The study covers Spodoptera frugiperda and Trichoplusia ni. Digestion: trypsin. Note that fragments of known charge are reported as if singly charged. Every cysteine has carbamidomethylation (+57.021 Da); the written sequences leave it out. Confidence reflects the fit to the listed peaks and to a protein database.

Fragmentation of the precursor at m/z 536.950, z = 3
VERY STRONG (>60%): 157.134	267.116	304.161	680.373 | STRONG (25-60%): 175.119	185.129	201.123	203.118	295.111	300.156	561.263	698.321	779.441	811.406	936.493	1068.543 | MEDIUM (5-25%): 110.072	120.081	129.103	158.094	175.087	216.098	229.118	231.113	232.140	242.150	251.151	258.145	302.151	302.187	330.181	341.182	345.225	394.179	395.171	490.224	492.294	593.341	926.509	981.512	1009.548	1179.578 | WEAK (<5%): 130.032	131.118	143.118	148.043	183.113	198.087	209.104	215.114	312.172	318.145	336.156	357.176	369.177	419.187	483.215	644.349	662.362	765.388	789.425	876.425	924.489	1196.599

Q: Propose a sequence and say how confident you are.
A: ALDLQSGILHAADER
Reliability: near certain

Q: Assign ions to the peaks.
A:
175.119,y1+
304.161,y2+
419.187,y3+
490.224,y4+
561.263,y5+
698.321,y6+
811.406,y7+
924.489,y8+
981.512,y9+
1068.543,y10+
1196.599,y11+
185.129,b2+
300.156,b3+
158.094,y1-NH3+
1179.578,y11-NH3+
157.134,a2+
198.087,int QS-H2O
201.123,int LD-CO
209.104,int HA
216.098,int QS
229.118,int LD
242.150,int LQ
251.151,int LH
258.145,int SGI
357.176,int DLQ
110.072,Imm-H

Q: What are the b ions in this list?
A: b2 and b3.

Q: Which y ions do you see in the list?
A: y1, y2, y3, y4, y5, y6, y7, y8, y9, y10 and y11.

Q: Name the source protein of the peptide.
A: 26S proteasome non-ATPase regulatory subunit 11 (LOC118269382, A0A2H1W556, Spodoptera frugiperda), residues 208 to 222; the same sequence is also encoded elsewhere (other genes: 1).

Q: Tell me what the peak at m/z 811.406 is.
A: m/z 811.406 corresponds to y7+, i.e. the last 7 residues (LHAADER), charge 1+.